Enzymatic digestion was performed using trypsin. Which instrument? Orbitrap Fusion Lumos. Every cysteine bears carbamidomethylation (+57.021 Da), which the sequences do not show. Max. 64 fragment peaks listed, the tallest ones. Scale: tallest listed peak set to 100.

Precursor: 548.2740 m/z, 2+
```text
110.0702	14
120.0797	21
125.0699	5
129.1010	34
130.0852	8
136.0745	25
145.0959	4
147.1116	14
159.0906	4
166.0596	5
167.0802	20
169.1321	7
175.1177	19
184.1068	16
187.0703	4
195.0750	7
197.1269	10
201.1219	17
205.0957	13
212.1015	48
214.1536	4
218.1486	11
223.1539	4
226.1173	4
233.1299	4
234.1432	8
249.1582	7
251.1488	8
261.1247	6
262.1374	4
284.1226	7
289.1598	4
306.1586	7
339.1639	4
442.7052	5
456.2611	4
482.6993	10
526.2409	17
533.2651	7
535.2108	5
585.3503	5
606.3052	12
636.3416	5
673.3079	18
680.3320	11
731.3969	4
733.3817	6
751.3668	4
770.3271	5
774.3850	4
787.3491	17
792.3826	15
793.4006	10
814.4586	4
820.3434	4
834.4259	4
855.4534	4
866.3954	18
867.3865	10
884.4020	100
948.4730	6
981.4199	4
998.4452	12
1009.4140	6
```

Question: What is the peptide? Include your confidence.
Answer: FGVWTTADAK (prob. 99%)

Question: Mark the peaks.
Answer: y1 +K 147.1116; y2 +A 218.1486; y6 606.3052; y7 +W 792.3826; y9 +GV 948.4730; b2 +FG 205.0957; y1-H2O 129.1010; y1-NH3 130.0852; y2-NH3 201.1219; F immonium 120.0797; W immonium 159.0906

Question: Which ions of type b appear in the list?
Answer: b2.

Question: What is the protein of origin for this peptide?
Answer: Hypothetical lipoprotein (Fjoh_2036, A5FIA1), residues 30 to 39.

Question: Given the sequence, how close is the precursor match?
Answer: Calculated m/z 548.2771 implies an error of -5.7 ppm.

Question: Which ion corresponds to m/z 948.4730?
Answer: The annotation at m/z 948.4730 is y9, which stands for the last 9 residues (GVWTTADAK), charge 1+.